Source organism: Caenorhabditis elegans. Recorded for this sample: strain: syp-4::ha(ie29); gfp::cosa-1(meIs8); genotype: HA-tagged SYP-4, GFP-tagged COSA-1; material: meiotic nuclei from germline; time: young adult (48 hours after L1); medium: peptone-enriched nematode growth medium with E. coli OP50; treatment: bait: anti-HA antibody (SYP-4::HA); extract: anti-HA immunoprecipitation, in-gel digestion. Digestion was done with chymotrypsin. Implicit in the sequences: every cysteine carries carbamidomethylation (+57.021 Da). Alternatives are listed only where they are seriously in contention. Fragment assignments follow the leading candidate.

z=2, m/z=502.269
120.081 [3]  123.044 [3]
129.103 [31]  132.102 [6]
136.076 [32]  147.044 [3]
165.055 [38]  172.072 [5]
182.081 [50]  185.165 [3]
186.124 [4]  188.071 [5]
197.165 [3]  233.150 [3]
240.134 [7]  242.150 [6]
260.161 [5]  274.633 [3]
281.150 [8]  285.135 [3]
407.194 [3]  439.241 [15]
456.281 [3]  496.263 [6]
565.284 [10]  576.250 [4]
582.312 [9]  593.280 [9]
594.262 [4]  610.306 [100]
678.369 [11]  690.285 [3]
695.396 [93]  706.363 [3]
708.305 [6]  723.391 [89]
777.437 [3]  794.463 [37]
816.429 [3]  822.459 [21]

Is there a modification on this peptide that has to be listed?
Negative.

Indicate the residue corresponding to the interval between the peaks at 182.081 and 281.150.
The residue mass of valine (V) is 99.068, which matches the gap of 99.069.

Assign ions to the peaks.
y1 +Y (182.08); y2 +V (281.15); b4 (439.24); b5 +G (496.26); b6 +N (610.31); b7 +I (723.39); b8 +V (822.46); b6-NH3 (593.28); b7-NH3 (706.36); a6 (582.31); a7 (695.40); a8 (794.46); internal GN (172.07); Imm-Y (136.08)

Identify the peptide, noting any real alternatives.
RGPQGNIVY
How sure: 99%
Alternatives: n/a

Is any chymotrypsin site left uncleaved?
None.

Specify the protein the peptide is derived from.
NADH-cytochrome b5 reductase (hpo-19, O16521), residues 151 to 159.

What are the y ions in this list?
y1 and y2.